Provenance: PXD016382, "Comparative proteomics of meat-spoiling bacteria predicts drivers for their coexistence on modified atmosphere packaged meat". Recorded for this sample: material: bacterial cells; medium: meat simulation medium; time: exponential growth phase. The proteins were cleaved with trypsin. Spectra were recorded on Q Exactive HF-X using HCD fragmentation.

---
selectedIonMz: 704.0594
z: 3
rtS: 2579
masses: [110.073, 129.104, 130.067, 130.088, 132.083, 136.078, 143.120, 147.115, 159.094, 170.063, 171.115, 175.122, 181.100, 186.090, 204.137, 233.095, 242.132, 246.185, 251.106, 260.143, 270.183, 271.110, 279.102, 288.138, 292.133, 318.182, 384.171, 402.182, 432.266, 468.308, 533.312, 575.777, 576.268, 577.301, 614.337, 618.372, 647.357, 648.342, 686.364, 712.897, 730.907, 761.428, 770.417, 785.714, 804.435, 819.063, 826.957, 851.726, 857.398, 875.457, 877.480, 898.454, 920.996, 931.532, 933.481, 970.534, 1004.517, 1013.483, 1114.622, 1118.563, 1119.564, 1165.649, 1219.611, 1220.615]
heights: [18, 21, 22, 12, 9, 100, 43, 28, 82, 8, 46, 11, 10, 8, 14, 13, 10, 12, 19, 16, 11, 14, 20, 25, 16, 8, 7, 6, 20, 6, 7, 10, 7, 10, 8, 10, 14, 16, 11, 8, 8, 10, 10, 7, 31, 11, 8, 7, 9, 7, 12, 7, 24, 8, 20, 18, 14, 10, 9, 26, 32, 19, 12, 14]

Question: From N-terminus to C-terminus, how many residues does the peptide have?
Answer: Residues: 22.

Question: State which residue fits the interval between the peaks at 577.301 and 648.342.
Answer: A difference of 71.041 is observed; it matches alanine (A), residue mass 71.037.

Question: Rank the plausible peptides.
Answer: AVVSTIDKMPHGLIAGATGSGK
Probability correct: 99%

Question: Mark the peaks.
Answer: 171.115 = b2+, 143.120 = a2+, 147.115 = y1+, 920.996 = y19++, 129.104 = y1-H2O+, 1165.649 = y13+, 970.534 = y20++, 110.073 = imm(H), 648.342 = y8+, 647.357 = y20+++, 204.137 = y2+, 130.088 = y1-NH3+, 877.480 = y18++, 270.183 = b3+, 761.428 = y9+, 770.417 = y16++, 577.301 = y7+, 712.897 = y15++, 931.532 = y11+, 614.337 = y19+++, 826.957 = y17++
Looks chimeric with: WTNAEGESVWVK (2+, m/z 703.35): 246.185 = y2+, 288.138 = b2+, 402.182 = b3+, 432.266 = y3+, 618.372 = y5+, 804.435 = y7+, 933.481 = y8+, 1004.517 = y9+, 1118.563 = y10+, 1219.611 = y11+